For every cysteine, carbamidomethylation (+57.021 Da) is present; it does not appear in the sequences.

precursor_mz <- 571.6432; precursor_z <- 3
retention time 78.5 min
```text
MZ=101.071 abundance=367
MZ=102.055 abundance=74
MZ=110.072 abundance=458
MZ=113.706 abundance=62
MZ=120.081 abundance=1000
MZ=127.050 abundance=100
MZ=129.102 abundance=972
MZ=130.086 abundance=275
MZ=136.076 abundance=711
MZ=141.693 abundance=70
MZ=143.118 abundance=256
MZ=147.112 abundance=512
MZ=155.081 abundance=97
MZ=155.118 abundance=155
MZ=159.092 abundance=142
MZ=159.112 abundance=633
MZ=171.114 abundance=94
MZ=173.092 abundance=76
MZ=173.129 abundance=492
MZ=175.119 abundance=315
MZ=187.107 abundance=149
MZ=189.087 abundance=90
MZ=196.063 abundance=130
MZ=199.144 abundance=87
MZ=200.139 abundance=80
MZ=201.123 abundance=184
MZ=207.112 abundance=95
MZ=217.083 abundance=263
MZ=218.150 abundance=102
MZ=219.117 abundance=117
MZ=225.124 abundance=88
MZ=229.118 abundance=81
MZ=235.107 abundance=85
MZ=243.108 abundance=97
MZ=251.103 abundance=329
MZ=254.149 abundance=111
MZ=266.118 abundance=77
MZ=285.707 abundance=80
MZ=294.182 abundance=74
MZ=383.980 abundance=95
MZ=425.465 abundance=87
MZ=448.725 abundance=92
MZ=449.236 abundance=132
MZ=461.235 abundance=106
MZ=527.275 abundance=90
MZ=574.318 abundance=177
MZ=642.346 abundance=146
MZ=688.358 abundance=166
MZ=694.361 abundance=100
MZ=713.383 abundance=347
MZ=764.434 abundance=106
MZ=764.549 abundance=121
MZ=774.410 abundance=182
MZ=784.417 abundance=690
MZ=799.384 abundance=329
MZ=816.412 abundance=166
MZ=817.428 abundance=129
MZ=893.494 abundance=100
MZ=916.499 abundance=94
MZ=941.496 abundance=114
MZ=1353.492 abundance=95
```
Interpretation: KAEALEAAIQNLNEAK (0.99)
Mods: none; Molecular formula: C73H125N21O26; Mass error: -1.6 ppm; Matched intensity: 37%; Bond coverage: 10 of 15
Annotated peaks: 101.071 imm(Q), 102.055 imm(E), 129.102 y1-H2O, 130.086 y1-NH3, 147.112 y1, 200.139 b2, 201.123 y2-NH3, 218.150 y2, 461.235 y4, 574.318 y5, 642.346 b6, 688.358 y6, 713.383 b7, 784.417 b8, 799.384 y7-NH3, 816.412 y7

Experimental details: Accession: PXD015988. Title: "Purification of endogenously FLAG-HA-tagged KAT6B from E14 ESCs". The sample was obtained from Mus musculus. Sample conditions: strain: E14 embryonic stem cells; material: nuclear extract; genotype: endogenous N-terminal FLAG-HA-tagged Kat6b; treatment: FLAG affinity purification, bait KAT6B; extract: anti-FLAG pull-down eluate, in-gel trypsin digest. Cleaved with trypsin. Fragmentation by HCD; spectra measured on Orbitrap Fusion Lumos.